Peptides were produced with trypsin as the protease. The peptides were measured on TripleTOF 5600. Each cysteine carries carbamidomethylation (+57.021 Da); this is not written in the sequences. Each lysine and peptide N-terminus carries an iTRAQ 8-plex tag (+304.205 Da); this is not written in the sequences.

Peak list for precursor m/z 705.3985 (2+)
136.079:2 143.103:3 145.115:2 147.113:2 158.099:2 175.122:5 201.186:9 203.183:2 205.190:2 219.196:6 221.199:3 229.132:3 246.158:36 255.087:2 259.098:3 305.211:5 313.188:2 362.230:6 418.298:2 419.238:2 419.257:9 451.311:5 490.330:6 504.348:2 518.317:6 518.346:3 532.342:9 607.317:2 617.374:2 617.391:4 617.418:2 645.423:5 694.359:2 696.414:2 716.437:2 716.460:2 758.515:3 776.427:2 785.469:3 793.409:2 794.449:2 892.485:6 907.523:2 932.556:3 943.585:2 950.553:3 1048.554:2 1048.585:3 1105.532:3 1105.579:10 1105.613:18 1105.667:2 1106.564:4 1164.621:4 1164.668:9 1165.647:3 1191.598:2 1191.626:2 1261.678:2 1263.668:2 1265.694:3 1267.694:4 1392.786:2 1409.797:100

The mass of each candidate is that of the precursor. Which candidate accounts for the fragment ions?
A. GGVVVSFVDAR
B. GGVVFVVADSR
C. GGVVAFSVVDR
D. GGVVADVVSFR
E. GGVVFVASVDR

It is A, GGVVVSFVDAR. b and y ions matched to peaks: 14 for A, 8 for B, 8 for C, 8 for D and 8 for E.

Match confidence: very strong, 99%
Peak annotations: 175.122 (y1), 229.132 (y2-NH3), 246.158 (y2), 305.211 (cleaved tag), 362.230 (b1), 419.257 (b2), 490.330 (a3), 518.317 (b3), 607.317 (y5), 617.391 (b4), 694.359 (y6), 696.414 (precursor-H2O(2+)), 716.460 (b5), 785.469 (b6-H2O), 793.409 (y7), 892.485 (y8), 932.556 (b7-H2O), 950.553 (b7), 1048.585 (y10), 1164.668 (b9), 1409.797 (precursor)